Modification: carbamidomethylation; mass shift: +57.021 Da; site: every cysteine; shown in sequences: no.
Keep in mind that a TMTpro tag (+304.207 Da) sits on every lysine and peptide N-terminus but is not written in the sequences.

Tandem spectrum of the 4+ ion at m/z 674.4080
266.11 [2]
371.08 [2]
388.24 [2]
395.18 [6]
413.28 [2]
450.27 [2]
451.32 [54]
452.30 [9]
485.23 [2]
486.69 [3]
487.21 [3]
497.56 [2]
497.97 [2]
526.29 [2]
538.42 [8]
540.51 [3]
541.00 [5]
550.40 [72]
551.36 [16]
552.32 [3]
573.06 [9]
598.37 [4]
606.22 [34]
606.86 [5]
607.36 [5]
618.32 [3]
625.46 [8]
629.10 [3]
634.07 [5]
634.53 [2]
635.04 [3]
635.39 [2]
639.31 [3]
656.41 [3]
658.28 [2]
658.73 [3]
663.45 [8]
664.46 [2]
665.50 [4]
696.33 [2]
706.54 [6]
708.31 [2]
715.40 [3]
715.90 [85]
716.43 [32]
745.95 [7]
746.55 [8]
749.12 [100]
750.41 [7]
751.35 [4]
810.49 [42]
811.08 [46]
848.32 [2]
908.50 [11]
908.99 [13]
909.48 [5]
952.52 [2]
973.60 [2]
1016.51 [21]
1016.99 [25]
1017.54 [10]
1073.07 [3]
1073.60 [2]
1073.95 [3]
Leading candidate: KPISIDEVEPVSEIVK (prob. 0.99)
Calculated mass: 2693.6037 Da; Error: -0.3 ppm; Bonds covered: 6 of 15; From protein: Glutamate synthase [NADPH] large chain (KY5_2001c, A0A291Q5M9); Protein's organism: Streptomyces formicae; Order not fixed by the main ion series: K1-V8, P10-V11, S12-E13
Assignments:
y_1 451.32
y_1 iso1 452.30
y_7++ 538.42
y_2 550.40
y_2 iso1 551.36
y_3 663.45
y_3 iso1 664.46
b_8++ 745.95
b_9++ 810.49
b_11++ 908.99
b_13++ 1016.99
b_14++ 1073.07

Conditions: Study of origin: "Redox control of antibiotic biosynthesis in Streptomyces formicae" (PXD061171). Sample organism: Streptomyces formicae. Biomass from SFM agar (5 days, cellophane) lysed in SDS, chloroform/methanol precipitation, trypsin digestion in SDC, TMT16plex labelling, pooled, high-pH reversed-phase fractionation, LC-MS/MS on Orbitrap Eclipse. Recorded for this sample: material: whole-cell biomass; medium: SFM agar; time: 5 days growth. Digestion of the proteins employed trypsin. MS instrument: Orbitrap Eclipse | fragmentation: CID. MS2 resolution: low (0.5 m/z tolerance).